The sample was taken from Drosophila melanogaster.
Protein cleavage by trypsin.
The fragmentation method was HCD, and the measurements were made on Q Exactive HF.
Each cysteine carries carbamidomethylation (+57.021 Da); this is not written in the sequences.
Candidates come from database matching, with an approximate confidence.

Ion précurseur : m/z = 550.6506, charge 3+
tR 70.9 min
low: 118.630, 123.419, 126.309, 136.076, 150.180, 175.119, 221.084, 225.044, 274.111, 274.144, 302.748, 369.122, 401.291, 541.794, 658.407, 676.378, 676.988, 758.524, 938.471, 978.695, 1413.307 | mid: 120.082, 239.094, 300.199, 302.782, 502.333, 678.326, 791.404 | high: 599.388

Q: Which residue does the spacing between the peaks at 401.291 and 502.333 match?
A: With a residue mass of 101.048, threonine (T) matches the gap of 101.042.

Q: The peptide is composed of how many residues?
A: Its length is 14 residues.

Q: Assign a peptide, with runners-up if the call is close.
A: DPNTHLIFLPTLLR [near certain]

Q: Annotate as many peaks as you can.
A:
m/z 120.082: imm F
m/z 175.119: y1
m/z 300.199: y5²⁺
m/z 401.291: y3
m/z 502.333: y4
m/z 599.388: y5
m/z 676.378: internal PNTHLI
m/z 678.326: b6
m/z 791.404: b7
m/z 938.471: b8

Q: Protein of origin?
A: Thioredoxin domain-containing protein 17 (cl, Q9VMQ9), residues 87 to 100.